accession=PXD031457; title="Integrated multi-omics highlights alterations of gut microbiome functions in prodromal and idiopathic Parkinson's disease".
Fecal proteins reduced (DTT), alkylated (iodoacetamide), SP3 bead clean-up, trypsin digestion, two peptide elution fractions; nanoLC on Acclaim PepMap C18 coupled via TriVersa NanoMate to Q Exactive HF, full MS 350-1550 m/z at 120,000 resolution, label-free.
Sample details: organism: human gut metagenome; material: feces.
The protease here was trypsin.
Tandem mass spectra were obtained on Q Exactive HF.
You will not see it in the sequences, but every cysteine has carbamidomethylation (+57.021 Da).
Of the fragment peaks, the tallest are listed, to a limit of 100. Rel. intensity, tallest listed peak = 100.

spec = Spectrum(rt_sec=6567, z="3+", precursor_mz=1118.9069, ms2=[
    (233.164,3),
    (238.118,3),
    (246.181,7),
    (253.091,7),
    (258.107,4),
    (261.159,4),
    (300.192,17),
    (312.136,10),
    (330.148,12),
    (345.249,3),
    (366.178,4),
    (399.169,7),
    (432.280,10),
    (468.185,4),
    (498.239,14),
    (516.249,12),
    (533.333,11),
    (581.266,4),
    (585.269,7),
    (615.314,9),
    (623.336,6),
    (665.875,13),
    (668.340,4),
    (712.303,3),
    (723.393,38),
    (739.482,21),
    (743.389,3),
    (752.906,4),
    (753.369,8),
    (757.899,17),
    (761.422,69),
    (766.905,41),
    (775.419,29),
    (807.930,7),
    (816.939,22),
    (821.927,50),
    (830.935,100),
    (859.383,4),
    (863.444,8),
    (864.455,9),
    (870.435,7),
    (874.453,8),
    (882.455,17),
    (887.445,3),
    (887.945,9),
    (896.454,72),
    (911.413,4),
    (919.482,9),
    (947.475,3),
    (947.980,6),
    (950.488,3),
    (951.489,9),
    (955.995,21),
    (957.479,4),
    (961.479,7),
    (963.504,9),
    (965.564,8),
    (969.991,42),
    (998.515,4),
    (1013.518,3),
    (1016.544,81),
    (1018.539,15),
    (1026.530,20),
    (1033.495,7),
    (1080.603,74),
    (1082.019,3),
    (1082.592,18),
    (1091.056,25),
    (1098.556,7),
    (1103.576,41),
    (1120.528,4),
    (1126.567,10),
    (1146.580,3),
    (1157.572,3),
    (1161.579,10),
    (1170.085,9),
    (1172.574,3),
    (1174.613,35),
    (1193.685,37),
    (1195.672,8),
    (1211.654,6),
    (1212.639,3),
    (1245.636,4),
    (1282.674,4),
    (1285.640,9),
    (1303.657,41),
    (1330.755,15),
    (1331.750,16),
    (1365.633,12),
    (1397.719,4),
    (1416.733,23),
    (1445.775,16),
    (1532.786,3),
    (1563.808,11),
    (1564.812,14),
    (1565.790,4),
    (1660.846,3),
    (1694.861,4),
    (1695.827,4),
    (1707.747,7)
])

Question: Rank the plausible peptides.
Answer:
1. TVVLGIRPEDIHDSQMFIEASPSAPMTSVVK (0.99)

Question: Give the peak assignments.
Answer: 830.935 b15^2, 1016.544 y10, 1080.603 b10, 896.454 b16^2, 761.422 y7, 821.927 b15-H2O^2, 969.991 b17^2, 1303.657 y13, 766.905 b14^2, 1103.576 y11, 723.393 b13^2, 1193.685 b11, 1174.613 y12, 1091.056 b19^2, 1416.733 y14, 739.482 b7, 1026.530 b18^2, 300.192 b3, 757.899 b14-H2O^2, 1331.750 b12+i, 1445.775 b13, 1330.755 b12, 1564.812 y15+i, 665.875 b12^2, 330.148 internal PMT, 516.249 internal PMTSV, 1563.808 y15, 533.333 y5, 1126.567 b20^2, 312.136 internal PMT-H2O, 1161.579 b21-NH3^2, 432.280 y4, 615.314 internal PMTSVV, 1285.640 y13-H2O, 919.482 y9, 1170.085 b21^2, 887.945 b16-NH3^2, 961.479 b17-NH3^2, 253.091 internal HD, 246.181 y2, 585.269 internal PSAPMT, 1694.861 y16, 468.185 internal HDSQ, 261.159 internal FI, 366.178 internal DIH, 233.164 internal FI-CO, 1660.846 b15, 887.445 b16-H2O^2, 345.249 y3, 1157.572 y12-NH3